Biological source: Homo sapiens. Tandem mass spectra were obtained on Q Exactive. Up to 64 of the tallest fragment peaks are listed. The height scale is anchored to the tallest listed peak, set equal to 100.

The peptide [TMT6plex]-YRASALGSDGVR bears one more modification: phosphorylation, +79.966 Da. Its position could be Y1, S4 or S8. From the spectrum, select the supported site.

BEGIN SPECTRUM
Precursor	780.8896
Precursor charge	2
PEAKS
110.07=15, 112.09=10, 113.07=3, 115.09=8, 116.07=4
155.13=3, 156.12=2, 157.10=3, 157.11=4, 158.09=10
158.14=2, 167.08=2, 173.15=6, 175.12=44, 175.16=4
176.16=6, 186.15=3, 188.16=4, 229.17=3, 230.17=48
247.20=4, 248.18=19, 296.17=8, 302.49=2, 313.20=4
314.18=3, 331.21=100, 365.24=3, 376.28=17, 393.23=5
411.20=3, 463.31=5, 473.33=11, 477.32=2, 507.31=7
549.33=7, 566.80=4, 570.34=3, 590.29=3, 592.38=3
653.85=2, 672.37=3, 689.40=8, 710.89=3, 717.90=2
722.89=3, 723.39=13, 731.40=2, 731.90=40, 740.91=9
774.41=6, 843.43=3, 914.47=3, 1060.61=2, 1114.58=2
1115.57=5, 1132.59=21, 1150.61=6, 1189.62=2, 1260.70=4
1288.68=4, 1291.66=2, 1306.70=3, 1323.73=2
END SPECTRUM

On the basis of b1 at 393.23 and b2 at 549.33, the site that fits is S4, not Y1. Looking at y6 at 590.29 and y8 at 774.41, the match is with S4, not with S8. site: S4 | peptide: [TMT6plex]-YRAS[Phospho]ALGSDGVR.

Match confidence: 0.99
Assigned peaks: 175.12 -> y1; 331.21 -> y3; 590.29 -> y6; 774.41 -> y8; 393.23 -> b1; 549.33 -> b2; 157.11 -> y1-H2O; 158.09 -> y1-NH3; 313.20 -> y3-H2O; 314.18 -> y3-NH3; 843.43 -> y9-H3PO4; 914.47 -> y10-H3PO4; 689.40 -> b4-H3PO4; 1132.59 -> b9-H3PO4; 566.80 -> b9-H3PO4++; 1189.62 -> b10-H3PO4; 1288.68 -> b11-H3PO4; 365.24 -> a1; 592.38 -> a3; 731.90 -> precursor-H3PO4++; 157.10 -> int GV; 112.09 -> immonium R-NH3; 230.17 -> intact tag